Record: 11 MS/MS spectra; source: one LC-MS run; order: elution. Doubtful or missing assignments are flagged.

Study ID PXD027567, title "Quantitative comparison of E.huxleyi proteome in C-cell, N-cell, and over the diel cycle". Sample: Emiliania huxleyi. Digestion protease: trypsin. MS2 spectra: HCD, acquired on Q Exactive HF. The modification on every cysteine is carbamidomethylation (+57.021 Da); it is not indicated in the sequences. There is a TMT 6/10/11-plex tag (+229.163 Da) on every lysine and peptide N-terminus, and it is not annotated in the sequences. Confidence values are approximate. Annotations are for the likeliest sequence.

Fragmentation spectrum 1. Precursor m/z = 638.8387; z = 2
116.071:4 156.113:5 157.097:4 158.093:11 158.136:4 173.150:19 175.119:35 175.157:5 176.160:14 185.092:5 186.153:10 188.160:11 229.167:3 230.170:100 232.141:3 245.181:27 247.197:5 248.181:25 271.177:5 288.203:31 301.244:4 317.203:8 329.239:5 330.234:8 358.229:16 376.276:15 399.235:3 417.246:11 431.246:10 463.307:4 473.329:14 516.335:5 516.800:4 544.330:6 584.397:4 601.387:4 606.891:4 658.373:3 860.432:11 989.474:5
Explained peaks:
* 175.12 = y1
* 288.20 = y2
* 417.25 = y3
* 317.20 = b1
* 431.25 = b2
* 544.33 = b3
* 658.37 = b4
* 860.43 = b6
* 989.47 = b7
* 158.09 = y1-NH3
* 271.18 = y2-NH3
* 399.24 = y3-H2O
* 516.34 = a3
* 230.17 = whole tag
Rank 1: SNLNSDEIR, probability 0.95
Molecular formula: C49[13C]4H90N15[15N]O20 | Precursor error: +0.5 ppm

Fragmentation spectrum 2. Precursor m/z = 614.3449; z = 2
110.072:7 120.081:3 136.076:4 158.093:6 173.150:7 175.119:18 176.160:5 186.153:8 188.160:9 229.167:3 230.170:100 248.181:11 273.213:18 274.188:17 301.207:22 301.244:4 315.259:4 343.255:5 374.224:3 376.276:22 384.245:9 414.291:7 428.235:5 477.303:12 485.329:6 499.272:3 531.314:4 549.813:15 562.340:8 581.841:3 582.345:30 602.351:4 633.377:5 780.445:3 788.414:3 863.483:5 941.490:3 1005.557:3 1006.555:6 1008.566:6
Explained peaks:
* 376.28 = y1
* 562.34 = y3
* 633.38 = y4
* 780.45 = y5
* 301.21 = b1
* 863.48 = y6-CH4SO
* 384.25 = b2-CH4SO
* 531.31 = b3-CH4SO
* 602.35 = b4-CH4SO
* 788.41 = b6-CH4SO
* 273.21 = a1
* 582.35 = precursor-CH4SO++
* 120.08 = immonium F
* 230.17 = whole tag
Rank 1: AM(+15.99)FAGEK, probability 0.90
Molecular formula: C49[13C]8H92N10[15N]2O15S | Precursor error: +1.4 ppm

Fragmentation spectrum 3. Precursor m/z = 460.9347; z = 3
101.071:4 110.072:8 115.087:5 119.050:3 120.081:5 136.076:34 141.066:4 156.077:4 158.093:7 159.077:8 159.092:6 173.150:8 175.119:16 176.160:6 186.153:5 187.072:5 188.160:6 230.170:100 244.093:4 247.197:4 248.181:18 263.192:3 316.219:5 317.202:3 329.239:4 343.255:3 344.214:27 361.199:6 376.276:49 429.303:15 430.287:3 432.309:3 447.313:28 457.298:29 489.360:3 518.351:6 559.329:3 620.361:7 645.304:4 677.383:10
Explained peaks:
* 376.28 = y1
* 447.31 = y2
* 518.35 = y3
* 344.21 = b1
* 457.30 = b2
* 620.36 = b3
* 677.38 = b4
* 430.29 = y2-NH3
* 316.22 = a1
* 429.30 = a2
* 159.08 = int. AD-CO
* 187.07 = int. AD
* 244.09 = int. GAD
* 136.08 = immonium Y
* 230.17 = whole tag
Rank 1: NIYGADAAK, probability 0.95
Molecular formula: C56[13C]8H103N13[15N]2O18 | Precursor error: +0.6 ppm

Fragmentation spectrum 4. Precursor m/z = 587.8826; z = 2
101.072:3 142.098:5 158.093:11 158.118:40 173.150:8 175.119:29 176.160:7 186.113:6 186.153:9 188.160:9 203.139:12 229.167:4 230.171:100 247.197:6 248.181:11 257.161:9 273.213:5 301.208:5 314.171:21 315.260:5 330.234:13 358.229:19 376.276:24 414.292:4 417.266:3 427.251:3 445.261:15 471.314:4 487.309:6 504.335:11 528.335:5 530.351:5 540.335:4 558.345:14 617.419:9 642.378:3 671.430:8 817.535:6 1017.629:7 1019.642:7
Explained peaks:
* 376.28 = y1
* 504.34 = y2
* 617.42 = y3
* 817.54 = y5
* 301.21 = b1
* 358.23 = b2
* 445.26 = b3
* 558.35 = b4
* 671.43 = b5
* 487.31 = y2-NH3
* 427.25 = b3-H2O
* 540.34 = b4-H2O
* 273.21 = a1
* 330.23 = a2
* 417.27 = a3
* 530.35 = a4
* 101.07 = immonium Q
* 230.17 = whole tag
Rank 1: AGSLLQK, probability 0.90
Molecular formula: C47[13C]8H97N11[15N]2O14 | Precursor error: +1.7 ppm

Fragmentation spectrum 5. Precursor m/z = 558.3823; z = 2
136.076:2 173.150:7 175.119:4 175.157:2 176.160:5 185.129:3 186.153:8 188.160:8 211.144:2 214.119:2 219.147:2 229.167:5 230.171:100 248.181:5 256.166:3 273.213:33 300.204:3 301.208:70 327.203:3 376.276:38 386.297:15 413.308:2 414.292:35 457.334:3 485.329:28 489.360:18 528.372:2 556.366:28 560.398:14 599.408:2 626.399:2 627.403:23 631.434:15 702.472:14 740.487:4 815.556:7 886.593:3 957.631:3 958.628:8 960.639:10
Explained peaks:
* 376.28 = y1
* 489.36 = y2
* 560.40 = y3
* 631.43 = y4
* 702.47 = y5
* 815.56 = y6
* 301.21 = b1
* 414.29 = b2
* 485.33 = b3
* 556.37 = b4
* 627.40 = b5
* 740.49 = b6
* 273.21 = a1
* 386.30 = a2
* 457.33 = a3
* 528.37 = a4
* 599.41 = a5
* 185.13 = int. IA
* 214.12 = int. AAA
* 256.17 = int. IAA
* 327.20 = int. IAAA
* 230.17 = whole tag
Rank 1: AIAAALK, probability 0.75; alternatively ALAAALK, probability 0.20
I/L variants: identical fragment masses.

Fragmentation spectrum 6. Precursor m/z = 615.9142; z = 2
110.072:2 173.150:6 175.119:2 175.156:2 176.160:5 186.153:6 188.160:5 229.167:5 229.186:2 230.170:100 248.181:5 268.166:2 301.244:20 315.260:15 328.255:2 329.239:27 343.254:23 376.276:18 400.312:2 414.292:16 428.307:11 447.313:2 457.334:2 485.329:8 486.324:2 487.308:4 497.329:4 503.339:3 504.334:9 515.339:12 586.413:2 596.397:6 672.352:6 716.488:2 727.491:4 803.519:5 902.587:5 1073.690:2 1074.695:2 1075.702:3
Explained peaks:
* 376.28 = y1
* 504.33 = y2
* 716.49 = y4
* 803.52 = y5
* 902.59 = y6
* 329.24 = b1
* 428.31 = b2
* 515.34 = b3
* 727.49 = b5
* 486.32 = y2-H2O
* 487.31 = y2-NH3
* 497.33 = b3-H2O
* 596.40 = b4-H2O
* 301.24 = a1
* 400.31 = a2
* 230.17 = whole tag
Rank 1: VVSVIQK, probability 0.80; alternatively none of these, probability 0.20

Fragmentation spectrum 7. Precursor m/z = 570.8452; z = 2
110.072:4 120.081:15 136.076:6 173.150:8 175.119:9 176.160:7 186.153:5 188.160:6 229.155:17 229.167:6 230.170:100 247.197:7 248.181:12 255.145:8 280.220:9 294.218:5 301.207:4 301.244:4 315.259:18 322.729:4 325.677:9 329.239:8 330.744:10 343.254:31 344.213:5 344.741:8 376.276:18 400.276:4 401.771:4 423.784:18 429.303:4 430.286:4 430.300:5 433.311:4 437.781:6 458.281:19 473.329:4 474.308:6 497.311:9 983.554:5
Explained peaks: -
Rank 1: unassigned

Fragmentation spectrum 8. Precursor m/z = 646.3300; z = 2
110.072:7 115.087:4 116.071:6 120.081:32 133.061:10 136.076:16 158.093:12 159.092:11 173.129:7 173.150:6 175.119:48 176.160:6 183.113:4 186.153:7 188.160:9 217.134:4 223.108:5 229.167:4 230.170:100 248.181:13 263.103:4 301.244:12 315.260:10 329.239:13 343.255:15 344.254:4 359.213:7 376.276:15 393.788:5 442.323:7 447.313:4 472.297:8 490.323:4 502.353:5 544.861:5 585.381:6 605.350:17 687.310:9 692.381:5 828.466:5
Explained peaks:
* 175.12 = y1
* 687.31 = y5
* 343.26 = b1
* 490.32 = b2
* 605.35 = b3
* 692.38 = b4
* 158.09 = y1-NH3
* 315.26 = a1
* 120.08 = immonium F
* 136.08 = immonium Y
* 230.17 = whole tag
Rank 1: LFDSYFDR, probability 0.75; alternatively none of these, probability 0.25

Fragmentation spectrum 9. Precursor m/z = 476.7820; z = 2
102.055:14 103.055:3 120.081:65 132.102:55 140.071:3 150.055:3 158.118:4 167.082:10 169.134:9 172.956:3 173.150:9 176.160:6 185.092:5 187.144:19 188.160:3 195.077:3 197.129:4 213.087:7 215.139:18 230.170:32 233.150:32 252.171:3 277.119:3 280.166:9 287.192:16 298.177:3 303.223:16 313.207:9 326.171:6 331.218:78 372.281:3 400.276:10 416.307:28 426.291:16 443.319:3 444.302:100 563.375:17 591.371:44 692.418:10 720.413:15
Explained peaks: -
Rank 1: no confident match

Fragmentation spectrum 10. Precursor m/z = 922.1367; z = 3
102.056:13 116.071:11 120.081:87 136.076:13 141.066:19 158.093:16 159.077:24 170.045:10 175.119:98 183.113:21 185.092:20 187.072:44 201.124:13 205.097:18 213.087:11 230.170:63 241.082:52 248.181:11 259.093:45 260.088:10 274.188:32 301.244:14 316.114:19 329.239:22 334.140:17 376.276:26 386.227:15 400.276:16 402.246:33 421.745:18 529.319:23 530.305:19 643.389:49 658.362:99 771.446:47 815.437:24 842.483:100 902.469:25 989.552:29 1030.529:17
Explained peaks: -
Rank 1: unassigned

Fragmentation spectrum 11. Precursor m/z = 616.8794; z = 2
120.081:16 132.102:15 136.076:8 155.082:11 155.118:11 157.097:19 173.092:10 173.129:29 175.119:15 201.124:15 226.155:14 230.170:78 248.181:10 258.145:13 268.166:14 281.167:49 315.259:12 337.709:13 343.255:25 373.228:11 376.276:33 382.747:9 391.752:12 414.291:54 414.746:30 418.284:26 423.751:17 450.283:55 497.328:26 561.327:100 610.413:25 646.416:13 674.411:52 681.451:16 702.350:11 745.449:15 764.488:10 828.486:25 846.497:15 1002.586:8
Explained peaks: -
Rank 1: no reliable match